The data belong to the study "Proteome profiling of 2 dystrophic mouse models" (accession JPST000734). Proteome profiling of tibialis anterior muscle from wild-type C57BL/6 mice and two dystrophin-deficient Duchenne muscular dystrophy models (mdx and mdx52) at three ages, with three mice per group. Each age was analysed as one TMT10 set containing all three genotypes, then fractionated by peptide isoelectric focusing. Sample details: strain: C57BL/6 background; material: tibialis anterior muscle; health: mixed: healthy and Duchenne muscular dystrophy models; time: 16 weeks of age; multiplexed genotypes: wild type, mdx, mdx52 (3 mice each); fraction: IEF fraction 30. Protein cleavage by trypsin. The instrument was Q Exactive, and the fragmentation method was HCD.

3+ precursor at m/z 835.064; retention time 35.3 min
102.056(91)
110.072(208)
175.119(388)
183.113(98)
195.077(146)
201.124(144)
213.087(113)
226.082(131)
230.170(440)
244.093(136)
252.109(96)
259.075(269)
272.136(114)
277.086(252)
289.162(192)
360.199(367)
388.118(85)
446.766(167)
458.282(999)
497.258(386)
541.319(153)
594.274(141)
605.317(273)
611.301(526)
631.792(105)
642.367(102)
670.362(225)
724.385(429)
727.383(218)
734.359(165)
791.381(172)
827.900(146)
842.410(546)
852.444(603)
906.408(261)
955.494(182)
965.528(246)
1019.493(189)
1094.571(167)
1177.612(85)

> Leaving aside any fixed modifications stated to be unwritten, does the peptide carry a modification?
Yes, as follows: a TMT 6/10/11-plex tag on the N-terminus, succinylation on K1 and oxidation on M2.

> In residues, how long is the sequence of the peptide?
Peptide length = 18 residues.

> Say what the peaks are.
102.06 (immonium E); 110.07 (immonium H); 175.12 (y1); 230.17 (cleaved tag); 272.14 (y2-NH3); 289.16 (y2); 458.28 (b1); 541.32 (b2-CH4SO); 605.32 (b2); 631.79 (b8++); 670.36 (b3-CH4SO); 727.38 (b4-CH4SO); 734.36 (b3); 791.38 (b4); 842.41 (b5-CH4SO); 906.41 (b5); 955.49 (b6-CH4SO); 1019.49 (b6)

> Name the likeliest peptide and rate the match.
[TMT6plex]-K[Succinyl]M[Oxidation]EGDLNEMEIQLNHSNR
ID confidence: 90%
Other contenders: none

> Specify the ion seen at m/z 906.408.
Ion: b5. m/z: 906.408. Corresponds to the first 5 residues (KMEGD), charge 1+.